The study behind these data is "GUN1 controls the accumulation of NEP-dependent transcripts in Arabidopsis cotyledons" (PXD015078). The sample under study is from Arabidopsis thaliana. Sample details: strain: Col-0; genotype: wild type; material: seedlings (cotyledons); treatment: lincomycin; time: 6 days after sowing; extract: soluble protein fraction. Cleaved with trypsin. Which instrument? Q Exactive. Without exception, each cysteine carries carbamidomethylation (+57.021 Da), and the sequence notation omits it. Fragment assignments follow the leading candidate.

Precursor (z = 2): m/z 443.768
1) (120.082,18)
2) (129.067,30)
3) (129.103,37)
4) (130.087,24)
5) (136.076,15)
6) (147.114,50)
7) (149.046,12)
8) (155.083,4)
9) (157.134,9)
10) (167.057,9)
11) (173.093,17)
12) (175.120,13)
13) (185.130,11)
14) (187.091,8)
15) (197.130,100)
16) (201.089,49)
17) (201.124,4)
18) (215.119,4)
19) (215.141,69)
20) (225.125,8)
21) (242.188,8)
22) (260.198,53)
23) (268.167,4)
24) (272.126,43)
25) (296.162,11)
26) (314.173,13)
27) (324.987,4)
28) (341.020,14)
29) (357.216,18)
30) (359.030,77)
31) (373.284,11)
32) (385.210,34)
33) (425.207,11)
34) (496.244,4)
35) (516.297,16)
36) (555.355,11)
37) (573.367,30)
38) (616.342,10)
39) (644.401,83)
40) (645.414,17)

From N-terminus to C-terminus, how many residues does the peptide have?
Residue count: 8.

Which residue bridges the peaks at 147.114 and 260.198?
Gap of 113.084 observed, consistent with residue mass 113.084 for leucine or isoleucine (L/I).

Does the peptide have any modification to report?
Modifications to report: none.

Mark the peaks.
147.114 [y1], 260.198 [y2], 373.284 [y3], 573.367 [y5], 644.401 [y6], 314.173 [b3], 129.103 [y1-H2O], 130.087 [y1-NH3], 242.188 [y2-H2O], 555.355 [y5-H2O], 225.125 [b2-H2O], 296.162 [b3-H2O], 425.207 [b4-H2O], 496.244 [b5-H2O], 215.141 [a2], 272.126 [internal-AEA], 385.210 [internal-IAEA]

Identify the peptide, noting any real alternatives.
EIAEAIIK
Certainty: 99%